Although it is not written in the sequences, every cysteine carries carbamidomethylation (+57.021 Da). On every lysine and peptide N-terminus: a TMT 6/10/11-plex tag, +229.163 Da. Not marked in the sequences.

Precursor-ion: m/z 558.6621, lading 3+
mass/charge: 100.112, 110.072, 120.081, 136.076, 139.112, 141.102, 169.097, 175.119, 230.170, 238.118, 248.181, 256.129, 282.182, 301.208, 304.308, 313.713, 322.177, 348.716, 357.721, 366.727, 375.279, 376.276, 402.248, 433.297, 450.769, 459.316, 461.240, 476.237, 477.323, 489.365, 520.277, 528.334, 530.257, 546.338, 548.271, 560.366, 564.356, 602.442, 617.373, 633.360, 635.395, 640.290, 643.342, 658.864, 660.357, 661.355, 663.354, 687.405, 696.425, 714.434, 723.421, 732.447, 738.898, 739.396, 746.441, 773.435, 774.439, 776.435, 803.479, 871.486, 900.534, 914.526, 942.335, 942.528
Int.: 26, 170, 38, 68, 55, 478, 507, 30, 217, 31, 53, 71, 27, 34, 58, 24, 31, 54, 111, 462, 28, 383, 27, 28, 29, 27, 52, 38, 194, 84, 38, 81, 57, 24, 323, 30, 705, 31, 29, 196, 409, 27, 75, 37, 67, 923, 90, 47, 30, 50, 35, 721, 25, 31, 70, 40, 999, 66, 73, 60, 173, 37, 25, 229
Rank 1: ACSLLPAPASTK
Probability correct: 99%
Mods: only the fixed ones; Formula: C68[13C]8H130N16[15N]2O21S; Precursor mass error: +3.4 ppm; Cleavages seen: 11 of 11; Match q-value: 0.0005; Organism: Rattus norvegicus; Precursor neutral mass: 1672.964 Da
Identified fragments: 141.102 (int(PA-CO)) | 169.097 (int(PA)) | 230.170 (intact tag) | 238.118 (int(PAS-H2O)) | 256.129 (int(PAS)) | 282.182 (int(LPA)) | 301.208 (b1) | 357.721 (y5-H2O²⁺) | 366.727 (y5²⁺) | 376.276 (y1) | 402.248 (y6²⁺) | 450.769 (y7²⁺) | 459.316 (y2-H2O) | 461.240 (b2) | 477.323 (y2) | 520.277 (a3) | 530.257 (b3-H2O) | 548.271 (b3) | 564.356 (y3) | 633.360 (a4) | 635.395 (y4) | 643.342 (b4-H2O) | 661.355 (b4) | 714.434 (y5-H2O) | 732.447 (y5) | 746.441 (a5) | 774.439 (b5) | 803.479 (y6) | 871.486 (b6) | 900.534 (y7) | 942.528 (b7)

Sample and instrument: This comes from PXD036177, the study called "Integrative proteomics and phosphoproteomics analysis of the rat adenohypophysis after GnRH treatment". Source species: Rattus norvegicus. Conditions of this sample: material: adenohypophysis; multiplexed conditions: negative control and GnRH (gonadorelin) treated. The digest was prepared with trypsin. Instrument: Q Exactive HF (fragmentation by HCD).